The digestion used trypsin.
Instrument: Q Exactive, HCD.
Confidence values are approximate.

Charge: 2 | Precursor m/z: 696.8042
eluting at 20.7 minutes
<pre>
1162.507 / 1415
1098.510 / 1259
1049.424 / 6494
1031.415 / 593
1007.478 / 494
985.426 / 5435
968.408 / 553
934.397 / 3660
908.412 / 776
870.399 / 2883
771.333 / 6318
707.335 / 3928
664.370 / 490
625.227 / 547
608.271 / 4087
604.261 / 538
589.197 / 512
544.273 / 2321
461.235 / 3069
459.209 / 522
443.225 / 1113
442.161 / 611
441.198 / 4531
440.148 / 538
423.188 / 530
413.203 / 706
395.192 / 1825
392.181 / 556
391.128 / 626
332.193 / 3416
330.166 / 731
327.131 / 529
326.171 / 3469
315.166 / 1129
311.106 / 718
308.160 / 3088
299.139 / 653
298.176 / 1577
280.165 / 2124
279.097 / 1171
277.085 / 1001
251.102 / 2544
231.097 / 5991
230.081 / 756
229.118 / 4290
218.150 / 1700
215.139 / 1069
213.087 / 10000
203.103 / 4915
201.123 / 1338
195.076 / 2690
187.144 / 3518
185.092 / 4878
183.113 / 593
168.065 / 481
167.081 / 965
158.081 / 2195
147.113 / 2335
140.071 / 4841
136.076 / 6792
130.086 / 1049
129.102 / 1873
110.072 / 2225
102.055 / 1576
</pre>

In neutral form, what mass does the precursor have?
The expression (m/z − 1.00728) × 2 evaluates to 1391.594 Da.

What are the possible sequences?
  ETIDYYM(ox)ENAK: confident

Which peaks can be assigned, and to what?
147.113: y1 +K, 218.150: y2 +A, 332.193: y3 +N, 461.235: y4 +E, 608.271: y5 +M(ox), 771.333: y6 +Y, 934.397: y7 +Y, 1049.424: y8 +D, 1162.507: y9 +I, 231.097: b2 +ET, 459.209: b4 +ID, 129.102: y1-H2O, 130.086: y1-NH3, 201.123: y2-NH3, 315.166: y3-NH3, 443.225: y4-H2O, 544.273: y5-CH4SO, 707.335: y6-CH4SO, 870.399: y7-CH4SO, 985.426: y8-CH4SO, 1031.415: y8-H2O, 1098.510: y9-CH4SO, 213.087: b2-H2O, 326.171: b3-H2O, 441.198: b4-H2O, 604.261: b5-H2O, 102.055: a1, 203.103: a2, 187.144: internal TI-CO, 215.139: internal TI, 229.118: internal ID, 251.102: internal DY-CO, 277.085: internal M(ox)E, 279.097: internal DY, 299.139: internal YY-CO, 311.106: internal YM(ox), 327.131: internal YY, 330.166: internal TID, 391.128: internal M(ox)EN, 392.181: internal IDY, 440.148: internal YM(ox)E, 442.161: internal DYY, 589.197: internal DYYM(ox), 136.076: imm. Y